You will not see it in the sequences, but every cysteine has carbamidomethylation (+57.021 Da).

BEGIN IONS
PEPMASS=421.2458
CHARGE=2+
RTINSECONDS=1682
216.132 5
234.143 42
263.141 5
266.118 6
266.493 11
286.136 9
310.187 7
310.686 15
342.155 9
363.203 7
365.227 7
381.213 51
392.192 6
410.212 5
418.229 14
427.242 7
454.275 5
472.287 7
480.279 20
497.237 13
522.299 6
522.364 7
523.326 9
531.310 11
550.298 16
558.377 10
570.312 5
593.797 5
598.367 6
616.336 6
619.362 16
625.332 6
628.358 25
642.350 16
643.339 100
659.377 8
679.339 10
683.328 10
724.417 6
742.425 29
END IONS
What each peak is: {"234.143": "y2", "381.213": "y3", "480.279": "y4", "643.339": "y5", "742.425": "y6", "216.132": "y2-H2O", "363.203": "y3-H2O", "625.332": "y5-H2O", "497.237": "internal YVFS"}
Peptide candidates:
1. VVYVFSK [high]
Modifications: none
Elemental formula: C42H64N8O10
Monoisotopic mass: 840.4745 Da
Backbone bonds with an ion: 5 of 6
Taxon: Caulobacter vibrioides
Observed mass: 840.477 Da

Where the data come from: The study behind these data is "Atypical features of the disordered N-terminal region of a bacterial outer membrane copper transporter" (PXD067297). Sample origin: Caulobacter vibrioides NA1000. Sample conditions: strain: NA1000; medium: PYE. Enzyme: trypsin. Spectra from timsTOF Pro.